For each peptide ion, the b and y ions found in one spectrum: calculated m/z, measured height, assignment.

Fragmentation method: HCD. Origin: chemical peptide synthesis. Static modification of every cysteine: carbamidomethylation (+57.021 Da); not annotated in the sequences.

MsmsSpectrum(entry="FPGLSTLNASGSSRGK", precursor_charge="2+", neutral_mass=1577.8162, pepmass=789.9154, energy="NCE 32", peakList=[(147.11,114,"y1"),(245.13,255,"b2"),(302.15,395,"b3"),(415.23,141,"b4"),(447.27,48,"y4"),(502.27,77,"b5"),(591.32,170,"y6"),(667.85,103,"y14 2+"),(678.35,253,"y7"),(716.38,1000,"y15 2+"),(749.39,262,"y8"),(863.43,582,"y9"),(976.52,262,"y10"),(1077.56,404,"y11"),(1164.60,729,"y12"),(1277.68,81,"y13"),(1334.70,392,"y14")])

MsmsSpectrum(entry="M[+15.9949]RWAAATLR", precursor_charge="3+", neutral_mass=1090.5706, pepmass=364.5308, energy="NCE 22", peakList=[(175.12,346,"y1"),(195.13,53,"y3 2+"),(230.65,52,"y4 2+"),(245.62,46,"b3 2+"),(266.17,27,"y5 2+"),(281.13,152,"b4 2+"),(288.20,278,"y2"),(304.14,38,"b2"),(316.65,124,"b5 2+"),(352.17,16,"b6 2+"),(389.25,769,"y3"),(460.29,1000,"y4"),(472.77,43,"y8 2+"),(490.22,149,"b3"),(531.32,502,"y5"),(561.26,732,"b4"),(602.36,42,"y6"),(632.30,348,"b5"),(703.33,45,"b6")])

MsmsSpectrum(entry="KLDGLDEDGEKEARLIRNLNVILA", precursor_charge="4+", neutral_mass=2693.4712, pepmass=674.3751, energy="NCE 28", peakList=[(203.14,581,"y2"),(242.19,65,"b2"),(316.22,11,"y3"),(357.21,92,"b3"),(414.23,30,"b4"),(443.71,5,"b8 2+"),(527.32,50,"b5"),(603.70,8,"y16 3+"),(642.04,21,"y17 3+"),(642.35,79,"b6"),(665.31,17,"b12 2+"),(683.44,40,"y12 2+"),(760.74,166,"b20 3+"),(771.39,34,"b7"),(780.10,42,"y21 3+"),(793.76,778,"b21 3+"),(812.01,17,"y14 2+"),(818.44,58,"y22 3+"),(831.45,1000,"b22 3+"),(856.13,44,"y23 3+"),(869.15,156,"b23 3+"),(876.53,10,"y15 2+"),(886.42,72,"b8"),(905.04,27,"y16 2+"),(962.55,14,"y17 2+"),(1027.07,11,"y18 2+"),(1072.48,11,"b10"),(1084.59,20,"y19 2+"),(1141.13,14,"y20 2+"),(1169.64,9,"y21 2+"),(1190.14,24,"b21 2+")])

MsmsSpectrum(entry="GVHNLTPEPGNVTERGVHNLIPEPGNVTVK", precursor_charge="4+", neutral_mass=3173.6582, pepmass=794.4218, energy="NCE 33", peakList=[(147.11,68,"y1"),(157.10,28,"b2"),(246.18,29,"y2"),(294.16,278,"b3"),(347.23,66,"y3"),(357.71,49,"y7 2+"),(360.20,36,"b7 2+"),(408.20,208,"b4"),(446.30,31,"y4"),(470.76,100,"y9 2+"),(521.28,216,"b5"),(558.78,29,"b11 2+"),(608.31,35,"b12 2+"),(617.36,24,"y6"),(622.33,282,"b6"),(632.32,220,"b18 3+"),(670.34,539,"b19 3+"),(708.03,111,"b20 3+"),(714.41,763,"y7"),(801.41,88,"b15 2+"),(843.46,48,"y8"),(848.43,115,"b8"),(879.45,114,"b17 2+"),(885.47,59,"y25 3+"),(940.51,1000,"y9"),(943.49,33,"b27 3+"),(947.98,64,"b18 2+"),(1005.00,55,"b19 2+"),(1053.59,55,"y10"),(1061.54,46,"b20 2+")])

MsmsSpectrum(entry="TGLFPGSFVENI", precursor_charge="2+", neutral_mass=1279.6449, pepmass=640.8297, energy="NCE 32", peakList=[(132.10,208,"y1"),(159.08,183,"b2"),(246.14,302,"y2"),(272.16,1000,"b3"),(375.19,35,"y3"),(419.23,152,"b4"),(474.26,22,"y4"),(516.28,29,"b5"),(573.30,15,"b6"),(660.34,89,"b7"),(765.38,21,"y7"),(807.40,186,"b8"),(862.43,484,"y8"),(906.47,93,"b9"),(1009.50,47,"y9"),(1035.51,50,"b10"),(1149.56,20,"b11")])

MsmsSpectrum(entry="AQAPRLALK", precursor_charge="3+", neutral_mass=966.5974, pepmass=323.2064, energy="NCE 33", peakList=[(147.11,1000,"y1"),(200.10,369,"b2"),(260.20,278,"y2"),(271.14,22,"b3"),(300.71,22,"y5 2+"),(319.19,14,"b6 2+"),(331.23,107,"y3"),(349.24,292,"y6 2+"),(384.76,257,"y7 2+"),(444.32,47,"y4"),(448.79,8,"y8 2+"),(524.29,9,"b5"),(600.42,55,"y5"),(637.38,96,"b6"),(697.47,407,"y6"),(708.42,19,"b7"),(768.51,58,"y7")])

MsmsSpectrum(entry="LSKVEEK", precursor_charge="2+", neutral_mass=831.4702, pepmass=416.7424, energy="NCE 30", peakList=[(147.11,270,"y1"),(201.12,183,"b2"),(276.16,249,"y2"),(316.68,171,"y5 2+"),(329.22,45,"b3"),(343.69,11,"b6 2+"),(360.20,429,"y6 2+"),(405.20,186,"y3"),(428.29,77,"b4"),(504.27,548,"y4"),(557.33,89,"b5"),(632.36,472,"y5"),(719.39,1000,"y6")])

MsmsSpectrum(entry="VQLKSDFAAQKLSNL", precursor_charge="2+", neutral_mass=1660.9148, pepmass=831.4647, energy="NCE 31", peakList=[(132.10,6,"y1"),(228.13,1000,"b2"),(246.14,71,"y2"),(333.18,53,"y3"),(341.22,207,"b3"),(445.24,24,"b8 2+"),(446.26,28,"y4"),(469.31,25,"b4"),(480.76,17,"b9 2+"),(544.79,14,"b10 2+"),(556.35,73,"b5"),(574.36,201,"y5"),(608.84,23,"b11 2+"),(661.36,108,"y12 2+"),(665.38,141,"b12 2+"),(671.37,90,"b6"),(708.90,101,"b13 2+"),(717.90,82,"y13 2+"),(765.92,69,"b14 2+"),(773.45,123,"y7"),(781.93,27,"y14 2+"),(818.44,60,"b7"),(844.49,74,"y8"),(889.48,87,"b8"),(960.51,102,"b9"),(991.56,58,"y9"),(1088.57,155,"b10"),(1106.58,55,"y10"),(1193.62,148,"y11"),(1216.67,38,"b11"),(1321.71,91,"y12"),(1329.75,16,"b12"),(1416.78,18,"b13"),(1434.80,80,"y13")])

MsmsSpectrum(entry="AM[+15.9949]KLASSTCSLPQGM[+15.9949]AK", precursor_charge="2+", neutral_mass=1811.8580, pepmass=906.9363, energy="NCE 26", peakList=[(219.08,305,"b2"),(347.17,169,"b3"),(422.21,146,"y4"),(460.26,374,"b4"),(531.30,292,"b5"),(618.33,182,"b6"),(647.32,1000,"y6"),(797.90,593,"y15 2+"),(847.43,142,"y8"),(1007.46,245,"y9"),(1053.47,104,"b10"),(1108.51,265,"y10"),(1166.55,372,"b11"),(1195.54,424,"y11"),(1282.58,707,"y12"),(1353.61,669,"y13"),(1466.70,369,"y14")])